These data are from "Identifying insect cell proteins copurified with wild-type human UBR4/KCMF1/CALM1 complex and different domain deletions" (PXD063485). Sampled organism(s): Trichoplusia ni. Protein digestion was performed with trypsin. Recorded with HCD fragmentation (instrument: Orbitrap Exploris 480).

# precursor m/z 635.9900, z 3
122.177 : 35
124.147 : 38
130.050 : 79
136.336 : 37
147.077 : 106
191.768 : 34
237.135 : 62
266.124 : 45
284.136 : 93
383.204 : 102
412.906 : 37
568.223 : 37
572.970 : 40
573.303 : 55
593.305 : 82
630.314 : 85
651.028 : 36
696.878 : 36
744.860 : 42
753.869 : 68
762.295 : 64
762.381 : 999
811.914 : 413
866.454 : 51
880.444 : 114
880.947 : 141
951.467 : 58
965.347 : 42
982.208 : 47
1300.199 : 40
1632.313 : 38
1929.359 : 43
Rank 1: RHGVTTPSDRISTDVHQ
ID confidence: fairly high
PTMs: none
Elemental formula: C78H128N28O28
Monoisotopic mass: 1904.9453 Da
Cleavages seen: 4 of 16
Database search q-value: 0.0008
Protein's organism: Trichoplusia ni
Observed mass: 1904.948 Da
Order taken from the database: R1-D9, R10-D14
What each peak is: y1-NH3 (130.05); y1 (147.08); int. VH (237.14); y2-H2O (266.12); y2 (284.14); y3 (383.20); precursor-NH3+++ (630.31); b14-NH3++ (753.87); b14++ (762.38); b15++ (811.91); b16++ (880.44); b16++ iso1 (880.95); b9 (951.47)